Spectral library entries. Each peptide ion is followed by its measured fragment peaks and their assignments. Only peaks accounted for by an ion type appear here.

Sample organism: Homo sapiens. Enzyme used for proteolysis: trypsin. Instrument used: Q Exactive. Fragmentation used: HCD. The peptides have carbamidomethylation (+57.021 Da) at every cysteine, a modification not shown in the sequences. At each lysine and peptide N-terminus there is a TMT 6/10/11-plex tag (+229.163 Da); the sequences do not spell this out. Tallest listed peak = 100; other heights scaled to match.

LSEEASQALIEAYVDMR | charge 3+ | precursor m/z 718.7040
136.076 15 immonium Y
158.093 6 y1-NH3+
175.119 17 y1+
198.088 4 internal SQ-H2O
201.087 5 internal EA
215.139 4 internal IE-CO
216.098 13 internal SQ
230.170 19 tag ion
243.134 10 internal IE
287.135 5 internal ASQ
289.133 10 y2-NH3+
306.160 100 y2+
314.171 7 internal IEA
343.254 7 b1+
364.151 4 internal EAY
378.166 5 internal YVD
404.160 6 y3-NH3+
421.186 5 y3+
430.286 7 b2+
520.255 5 y4+
531.333 4 a3+
559.330 25 b3+
660.379 8 a4+
670.364 5 b4-H2O+
683.320 11 y5+
688.372 70 b4+
731.413 5 a5+
754.356 30 y6+
759.409 48 b5+
828.431 19 b6-H2O+
846.441 18 b6+
883.399 39 y7+
946.508 4 a7+
956.489 5 b7-H2O+
974.500 19 b7+
996.482 21 y8+
1045.539 30 b8+
1109.568 10 y9+
1158.631 8 b9+
1180.601 8 y10+
Probability correct: 99%

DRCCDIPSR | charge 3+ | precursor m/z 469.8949
133.043 14 immonium C(cam)
158.092 30 y1-NH3+
175.119 100 y1+
230.171 52 tag ion
245.124 11 y2-NH3+
251.152 4 b2++
262.151 11 y2+
322.654 8 b3-NH3++
341.193 5 y3-H2O+
342.177 17 y3-NH3+
359.204 51 y3+
454.277 5 y4-H2O+
472.288 50 y4+
484.273 9 b2-NH3+
501.296 4 b2+
525.240 14 b6++
532.243 10 y8++
587.312 12 y5+
592.198 8 internal RCCD
644.304 11 b3-NH3+
919.361 15 b5-NH3+
936.385 4 b5+
Probability correct: 99%